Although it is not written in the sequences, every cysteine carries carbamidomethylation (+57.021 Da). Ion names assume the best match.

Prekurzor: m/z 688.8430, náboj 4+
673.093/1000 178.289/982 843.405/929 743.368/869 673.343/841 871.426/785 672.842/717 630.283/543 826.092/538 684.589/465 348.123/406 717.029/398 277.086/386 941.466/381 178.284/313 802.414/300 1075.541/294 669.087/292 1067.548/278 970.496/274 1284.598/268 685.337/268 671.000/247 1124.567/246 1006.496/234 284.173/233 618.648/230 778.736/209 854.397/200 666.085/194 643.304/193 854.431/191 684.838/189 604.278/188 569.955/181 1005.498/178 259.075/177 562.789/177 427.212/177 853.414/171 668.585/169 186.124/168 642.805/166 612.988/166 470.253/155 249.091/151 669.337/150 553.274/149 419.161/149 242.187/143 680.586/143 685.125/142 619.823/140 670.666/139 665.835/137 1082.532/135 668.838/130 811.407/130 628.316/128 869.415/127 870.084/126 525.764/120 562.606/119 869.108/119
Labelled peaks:
- 186.12: int GK
- 249.09: a2
- 259.08: b2-H2O
- 277.09: b2
- 284.17: y2
- 348.12: b3
- 419.16: b4
- 470.25: y3
- 525.76: y8-NH3²⁺
- 562.61: b16³⁺
- 562.79: y9²⁺
- 569.96: y14³⁺
- 604.28: b6
- 619.82: y22⁴⁺
- 630.28: y4
- 642.81: y10²⁺
- 643.30: y10²⁺+i
- 670.67: b19³⁺
- 671.00: b19³⁺+i
- 672.84: precursor-CH4SO⁴⁺
- 673.09: precursor-CH4SO⁴⁺+i
- 673.34: precursor-CH4SO⁴⁺+2i
- 684.59: precursor-NH3⁴⁺
- 684.84: precursor-NH3⁴⁺+i
- 717.03: y18³⁺
- 743.37: y5
- 778.74: y20³⁺
- 802.41: y21³⁺
- 826.09: y22³⁺
- 843.41: b16²⁺
- 854.40: y6-NH3
- 854.43: y14²⁺
- 869.11: y23³⁺
- 869.42: b23³⁺
- 871.43: y6
- 941.47: b18²⁺
- 970.50: y7
- 1005.50: b19²⁺
- 1067.55: y8
- 1124.57: y9
- 1284.60: y10
Possible peptides:
#1 M(ox)EAAGKPTDKPNLVCGPVQICWHK (prob. 0.99)
Mods: oxidation on M1
Elemental formula: C119H190N34O35S3
Calculated monoisotopic mass: 2751.3295 Da
Precursor error: +4.9 ppm
Bonds covered: 16 of 23
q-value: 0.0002

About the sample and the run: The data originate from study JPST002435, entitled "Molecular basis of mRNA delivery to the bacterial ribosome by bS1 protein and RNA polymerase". Source species: Escherichia coli. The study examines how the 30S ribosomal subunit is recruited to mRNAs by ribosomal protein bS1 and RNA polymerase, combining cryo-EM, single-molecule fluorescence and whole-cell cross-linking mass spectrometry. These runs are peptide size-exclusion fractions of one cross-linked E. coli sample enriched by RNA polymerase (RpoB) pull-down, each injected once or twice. Sample details: fraction: peptide SEC fraction 7. Protease for the digest: trypsin. MS/MS on Orbitrap Fusion Lumos, fragmentation by HCD.